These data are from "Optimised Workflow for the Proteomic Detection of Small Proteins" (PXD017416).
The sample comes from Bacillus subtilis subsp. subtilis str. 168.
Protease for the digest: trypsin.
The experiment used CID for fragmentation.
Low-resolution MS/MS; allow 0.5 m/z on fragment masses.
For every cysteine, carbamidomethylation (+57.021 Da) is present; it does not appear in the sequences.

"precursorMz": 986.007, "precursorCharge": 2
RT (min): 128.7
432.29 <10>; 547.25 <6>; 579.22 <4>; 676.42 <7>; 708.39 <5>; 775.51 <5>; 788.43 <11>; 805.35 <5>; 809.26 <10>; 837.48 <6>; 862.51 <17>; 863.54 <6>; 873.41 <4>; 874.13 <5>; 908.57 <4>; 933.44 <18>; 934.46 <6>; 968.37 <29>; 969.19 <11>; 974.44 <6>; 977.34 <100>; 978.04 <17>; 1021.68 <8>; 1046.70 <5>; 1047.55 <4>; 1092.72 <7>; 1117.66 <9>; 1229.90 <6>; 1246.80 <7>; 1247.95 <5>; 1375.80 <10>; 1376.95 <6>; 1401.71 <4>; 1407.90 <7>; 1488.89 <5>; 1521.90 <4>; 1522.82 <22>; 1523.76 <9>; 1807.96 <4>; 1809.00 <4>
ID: QPEKLEEALASVEDWVK [very strong, 99%]
PTMs: none | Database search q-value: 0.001 | Stretches of unproven order: Q1-E3, W15-K17
Assigned peaks:
977.34 → precursor-H2O++
1522.82 → b14-NH3
933.44 → y8
862.51 → y7
1375.80 → y12
432.29 → y3
809.26 → y14++
1117.66 → y10
1523.76 → b14-NH3 isotope
1021.68 → b9-NH3
1092.72 → b10-NH3
1246.80 → y11
1407.90 → b13-NH3
676.42 → y5
934.46 → y8 isotope
1376.95 → y12 isotope
547.25 → y4
837.48 → b7-NH3
863.54 → y7 isotope
1247.95 → y11 isotope
708.39 → b6-NH3
775.51 → y6
1046.70 → y9
1488.89 → y13
1521.90 → b14-H2O
908.57 → b8-NH3
1809.00 → b16-NH3 isotope
1807.96 → b16-NH3
1047.55 → y9 isotope